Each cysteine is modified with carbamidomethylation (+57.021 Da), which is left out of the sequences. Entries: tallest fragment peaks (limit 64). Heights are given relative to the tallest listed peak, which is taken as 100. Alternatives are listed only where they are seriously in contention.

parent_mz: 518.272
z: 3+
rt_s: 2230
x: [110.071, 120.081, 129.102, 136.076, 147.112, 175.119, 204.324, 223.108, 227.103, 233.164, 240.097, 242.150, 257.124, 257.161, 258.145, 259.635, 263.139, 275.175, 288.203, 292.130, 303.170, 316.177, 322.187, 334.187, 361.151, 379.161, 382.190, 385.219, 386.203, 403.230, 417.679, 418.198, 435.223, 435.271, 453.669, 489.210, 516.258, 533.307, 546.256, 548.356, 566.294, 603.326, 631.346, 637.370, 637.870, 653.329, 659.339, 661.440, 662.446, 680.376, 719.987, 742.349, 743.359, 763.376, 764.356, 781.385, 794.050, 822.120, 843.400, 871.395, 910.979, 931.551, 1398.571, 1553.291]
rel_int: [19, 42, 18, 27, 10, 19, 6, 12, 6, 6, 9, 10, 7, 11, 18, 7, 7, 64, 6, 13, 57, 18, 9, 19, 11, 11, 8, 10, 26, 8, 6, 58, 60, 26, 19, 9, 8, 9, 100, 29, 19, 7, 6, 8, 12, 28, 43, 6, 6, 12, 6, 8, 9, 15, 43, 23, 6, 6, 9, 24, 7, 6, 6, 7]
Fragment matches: 129.102: y1-H2O, 136.076: Imm-Y, 147.112: y1, 242.150: QL internal, 257.124: QQ internal, 257.161: y2-H2O, 258.145: y2-NH3, 275.175: y2, 292.130: YQ internal, 303.170: b2, 361.151: QSY-H2O internal, 379.161: QSY internal, 382.190: y6-H2O++, 385.219: y3-H2O, 386.203: y3-NH3, 403.230: y3, 418.198: b3, 546.256: b4, 566.294: y4, 631.346: a5, 653.329: y5, 659.339: b5, 763.376: y6-H2O, 764.356: y6-NH3, 781.385: y6
Candidate: (+26.02)-LYDQLLQSYQQK
Estimated confidence: fairly high
Modifications: an acetaldehyde adduct on the N-terminus
Monoisotopic mass: 1551.7933 Da
Neutral mass: 1551.794 Da
Stretches of unproven order: L1-Y2

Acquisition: Cleaved with trypsin. Measurements were performed with Q Exactive as the instrument.